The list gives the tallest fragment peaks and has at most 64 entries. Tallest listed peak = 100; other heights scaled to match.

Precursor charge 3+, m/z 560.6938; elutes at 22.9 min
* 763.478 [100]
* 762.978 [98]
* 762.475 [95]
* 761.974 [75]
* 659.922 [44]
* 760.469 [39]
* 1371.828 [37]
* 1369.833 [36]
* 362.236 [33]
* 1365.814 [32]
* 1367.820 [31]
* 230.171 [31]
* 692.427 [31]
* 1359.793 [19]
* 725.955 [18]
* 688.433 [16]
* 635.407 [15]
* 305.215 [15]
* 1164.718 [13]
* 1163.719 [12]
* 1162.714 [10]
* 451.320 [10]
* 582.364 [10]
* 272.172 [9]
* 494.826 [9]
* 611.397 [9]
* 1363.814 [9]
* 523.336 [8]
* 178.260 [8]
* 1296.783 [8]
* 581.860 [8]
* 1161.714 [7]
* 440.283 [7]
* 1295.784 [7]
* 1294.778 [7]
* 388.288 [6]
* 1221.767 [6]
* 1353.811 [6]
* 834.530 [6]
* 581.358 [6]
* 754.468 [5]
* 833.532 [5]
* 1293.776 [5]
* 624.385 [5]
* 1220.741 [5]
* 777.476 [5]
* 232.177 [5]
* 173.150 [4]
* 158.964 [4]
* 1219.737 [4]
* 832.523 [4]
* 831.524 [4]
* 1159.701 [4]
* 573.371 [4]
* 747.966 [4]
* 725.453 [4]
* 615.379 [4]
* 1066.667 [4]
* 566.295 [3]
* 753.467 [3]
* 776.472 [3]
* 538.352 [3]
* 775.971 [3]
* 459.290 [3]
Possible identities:
1. (+304.21)-GPPK(+304.21)GPSK(+304.21) [99%]
Molecular formula: C58[13C]21H133N13[15N]6O19; Monoisotopic mass: 1679.0552 Da; Precursor mass error: +2.6 ppm; Backbone bonds with an ion: 6 of 7; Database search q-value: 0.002; Protein's organism: Mus musculus; Peptide ends: one end was not made by the enzyme
Ions assigned: 659.922 is y7^2+, 362.236 is b1, 692.427 is y4, 635.407 is y3, 305.215 is whole tag, 451.320 is y1, 494.826 is b4^2+, 611.397 is y6^2+, 523.336 is b5^2+, 440.283 is y7^3+, 615.379 is b7^2+, 538.352 is y2, 459.290 is b2

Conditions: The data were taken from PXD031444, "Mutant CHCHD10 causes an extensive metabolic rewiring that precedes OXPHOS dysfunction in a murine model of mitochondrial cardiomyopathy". Organism of origin: Mus musculus. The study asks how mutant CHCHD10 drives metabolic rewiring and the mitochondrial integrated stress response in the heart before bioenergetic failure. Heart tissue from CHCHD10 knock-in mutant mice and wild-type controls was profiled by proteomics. Conditions of this sample: material: heart. The sample was digested using trypsin. Acquisition: HCD on Orbitrap Fusion Lumos.